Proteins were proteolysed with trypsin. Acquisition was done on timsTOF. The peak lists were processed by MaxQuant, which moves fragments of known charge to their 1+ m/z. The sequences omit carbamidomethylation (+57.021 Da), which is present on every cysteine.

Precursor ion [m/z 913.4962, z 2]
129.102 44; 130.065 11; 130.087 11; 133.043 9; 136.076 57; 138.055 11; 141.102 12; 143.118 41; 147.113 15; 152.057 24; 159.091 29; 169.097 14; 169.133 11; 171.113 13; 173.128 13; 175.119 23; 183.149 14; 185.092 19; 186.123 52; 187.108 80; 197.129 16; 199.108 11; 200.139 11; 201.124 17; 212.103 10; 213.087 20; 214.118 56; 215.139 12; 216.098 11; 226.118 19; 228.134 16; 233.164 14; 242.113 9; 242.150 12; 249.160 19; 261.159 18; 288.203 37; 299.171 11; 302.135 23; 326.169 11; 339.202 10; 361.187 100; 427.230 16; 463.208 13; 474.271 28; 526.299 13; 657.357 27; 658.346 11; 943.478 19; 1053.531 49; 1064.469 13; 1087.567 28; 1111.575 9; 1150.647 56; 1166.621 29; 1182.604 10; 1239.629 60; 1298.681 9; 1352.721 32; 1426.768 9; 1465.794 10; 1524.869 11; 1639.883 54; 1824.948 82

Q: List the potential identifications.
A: NVFIIGATNRPDIIDPA
Probability: 99%
Runners-up: -

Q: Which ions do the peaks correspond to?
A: 187.108: y(2), 302.135: y(3), 1111.575: y(10), 1182.604: y(11), 1239.629: y(12), 1352.721: y(13), 1465.794: y(14), 214.118: b(2), 361.187: b(3), 474.271: b(4), 1298.681: b(12), 1524.869: b(14), 1639.883: b(15), 169.097: y(2)-H2O, 1166.621: b(11)-NH3, 186.123: a(2), 242.150: int(IGA), 326.169: int(PDI)

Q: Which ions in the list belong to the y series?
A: y2, y3, y10, y11, y12, y13 and y14.

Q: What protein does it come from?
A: Transitional endoplasmic reticulum ATPase (Vcp, Q01853), residues 616 to 632.

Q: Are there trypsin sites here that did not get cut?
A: None were missed.